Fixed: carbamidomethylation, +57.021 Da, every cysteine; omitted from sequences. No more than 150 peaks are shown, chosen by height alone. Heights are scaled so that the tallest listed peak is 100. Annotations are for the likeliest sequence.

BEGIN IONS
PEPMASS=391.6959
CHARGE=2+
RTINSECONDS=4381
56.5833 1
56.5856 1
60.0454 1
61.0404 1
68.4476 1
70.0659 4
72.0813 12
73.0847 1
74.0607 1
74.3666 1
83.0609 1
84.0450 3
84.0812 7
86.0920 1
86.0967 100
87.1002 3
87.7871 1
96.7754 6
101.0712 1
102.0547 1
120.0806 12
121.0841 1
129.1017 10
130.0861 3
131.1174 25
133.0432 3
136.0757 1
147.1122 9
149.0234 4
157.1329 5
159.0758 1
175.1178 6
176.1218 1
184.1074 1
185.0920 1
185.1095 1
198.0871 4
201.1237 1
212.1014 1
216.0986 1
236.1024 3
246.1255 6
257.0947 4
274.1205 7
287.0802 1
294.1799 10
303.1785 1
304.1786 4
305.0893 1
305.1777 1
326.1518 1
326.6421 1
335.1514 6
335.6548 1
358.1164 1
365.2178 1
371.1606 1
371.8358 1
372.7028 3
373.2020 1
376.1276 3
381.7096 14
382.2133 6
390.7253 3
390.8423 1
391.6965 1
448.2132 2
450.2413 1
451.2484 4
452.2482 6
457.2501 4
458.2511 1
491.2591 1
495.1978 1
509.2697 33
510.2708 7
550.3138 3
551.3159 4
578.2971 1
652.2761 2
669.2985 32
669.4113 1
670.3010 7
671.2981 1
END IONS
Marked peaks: 147.1122 y1 +K, 294.1799 y2 +F, 365.2178 y3 +A, 452.2482 y4 +S, 509.2697 y5 +G, 669.2985 y6 +C, 335.1514 y6^2+, 274.1205 b2 +LC, 129.1017 y1-H2O, 130.0861 y1-NH3, 491.2591 y5-H2O, 652.2761 y6-NH3, 326.1518 y6-H2O^2+, 326.6421 y6-NH3^2+, 246.1255 a2, 391.6965 precursor^2+, 159.0758 SA internal, 198.0871 GSA-H2O internal, 216.0986 GSA internal, 287.0802 CGS-H2O internal, 305.0893 CGS internal, 376.1276 CGSA internal, 60.0454 immonium S, 84.0812 immonium K-NH3, 86.0967 immonium L/I, 120.0806 immonium F, 133.0432 immonium C(cam), 87.1002 immonium L/I isotope, 121.0841 immonium F isotope, 335.6548 y6^2+ isotope, 510.2708 y5 isotope, 670.3010 y6 isotope, 671.2981 y6 2nd isotope
Proposed peptides:
1) LCGSAFK | 99%
Chemical formula: C34H55N9O10S
Monoisotopic mass: 781.3793 Da
Error: -2.6 ppm
Bond coverage: 6 of 6
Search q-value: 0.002
Termini: one end was not made by the enzyme
Residues the ladder does not order: none

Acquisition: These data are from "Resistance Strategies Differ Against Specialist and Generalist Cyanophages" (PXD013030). The sample: organism: Synechococcus; treatment: cyanophage infection. The digest was prepared with trypsin. Acquisition details: instrument Q Exactive, fragmentation HCD.